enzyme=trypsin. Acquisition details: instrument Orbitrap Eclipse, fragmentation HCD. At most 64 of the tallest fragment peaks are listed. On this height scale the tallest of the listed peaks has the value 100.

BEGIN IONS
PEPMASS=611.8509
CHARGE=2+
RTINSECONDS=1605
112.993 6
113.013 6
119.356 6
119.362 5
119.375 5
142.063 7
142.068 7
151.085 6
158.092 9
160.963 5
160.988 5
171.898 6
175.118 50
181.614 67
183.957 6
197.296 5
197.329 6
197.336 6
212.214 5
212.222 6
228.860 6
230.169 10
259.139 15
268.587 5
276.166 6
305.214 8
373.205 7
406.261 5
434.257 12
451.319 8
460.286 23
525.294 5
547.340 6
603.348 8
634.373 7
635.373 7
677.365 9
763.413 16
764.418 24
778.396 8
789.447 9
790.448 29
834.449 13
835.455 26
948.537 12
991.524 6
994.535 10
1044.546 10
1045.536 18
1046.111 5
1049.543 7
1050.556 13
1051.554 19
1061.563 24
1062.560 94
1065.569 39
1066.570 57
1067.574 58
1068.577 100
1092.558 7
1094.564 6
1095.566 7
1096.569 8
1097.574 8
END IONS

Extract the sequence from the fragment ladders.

The precursor ion (m/z 611.8509, charge 2+) has a neutral mass of 1221.687 Da.

Starting from water plus a proton (19.018), the y series reads from the C-terminus:
y1 175.118: +156.100 = R
y2 276.166: +101.048 = T
y4 460.286: +184.120 = tentatively A + L/I, order unknown
y ion 789.447: +329.161 = a gap, not read here
The gap from the last y ion to the whole peptide (MH+) is 433.25, which corresponds to E with the terminal +304.21

In the b series, reading runs from the N-terminus and begins at a proton (1.007):
b1 434.257: +433.250 = E with the terminal +304.21
b2 547.340: +113.083 = L/I
b3 634.373: +87.033 = S
b4 763.413: +129.040 = E
b5 834.449: +71.036 = A
Spacing between the final b ion and MH+ minus water: 370.23 = a gap, not read here

From b 834.449, y 276.166 and the neutral mass: 113.09 = L/I

The match is [+304.2071]-ELSEALTR (calculated mass 1221.689 Da). The mass differences alone cannot distinguish L from I.

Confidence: confident
Peaks accounted for: {"175.118": "y1", "460.286": "y4", "763.413": "b4", "259.139": "y2-NH3", "834.449": "b5", "434.257": "b1", "158.092": "y1-NH3", "789.447": "y7", "305.214": "whole tag", "634.373": "b3", "547.340": "b2", "276.166": "y2", "406.261": "a1"}